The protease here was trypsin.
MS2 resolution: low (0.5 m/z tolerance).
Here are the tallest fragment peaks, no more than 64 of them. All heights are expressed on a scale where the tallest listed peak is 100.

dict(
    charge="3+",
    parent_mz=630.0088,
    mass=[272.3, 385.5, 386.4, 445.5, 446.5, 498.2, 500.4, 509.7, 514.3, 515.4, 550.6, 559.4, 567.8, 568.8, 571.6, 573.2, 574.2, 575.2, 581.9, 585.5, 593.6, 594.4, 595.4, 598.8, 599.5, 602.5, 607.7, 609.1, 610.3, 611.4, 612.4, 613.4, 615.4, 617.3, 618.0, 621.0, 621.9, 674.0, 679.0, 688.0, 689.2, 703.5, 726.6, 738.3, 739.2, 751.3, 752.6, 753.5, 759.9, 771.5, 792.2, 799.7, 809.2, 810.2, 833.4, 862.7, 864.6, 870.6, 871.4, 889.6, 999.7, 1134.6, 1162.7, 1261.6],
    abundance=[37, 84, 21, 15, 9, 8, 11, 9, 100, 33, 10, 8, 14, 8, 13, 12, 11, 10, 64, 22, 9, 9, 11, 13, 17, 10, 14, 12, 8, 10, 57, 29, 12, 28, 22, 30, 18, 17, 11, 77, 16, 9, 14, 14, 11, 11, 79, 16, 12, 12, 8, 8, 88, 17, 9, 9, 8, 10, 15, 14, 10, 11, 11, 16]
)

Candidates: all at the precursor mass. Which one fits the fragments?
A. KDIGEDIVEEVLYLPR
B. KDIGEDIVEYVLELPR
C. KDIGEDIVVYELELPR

B, peptide KDIGEDIVEYVLELPR. Count the b and y ions that match: 15 for A, 20 for B and 14 for C.

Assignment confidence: confident
Peaks accounted for: y2 272.3, y3 385.5, y7++ 445.5, b9++ 500.4, y4 514.3, y4 M+1 515.4, y9++ 559.4, b10++ 581.9, b12-H2O++ 679.0, b12++ 688.0, y6 726.6, y12++ 738.3, b13++ 752.6, b7 771.5, b14++ 809.2, b8 870.6, y7 889.6, b9 999.7, b10 1162.7, b11 1261.6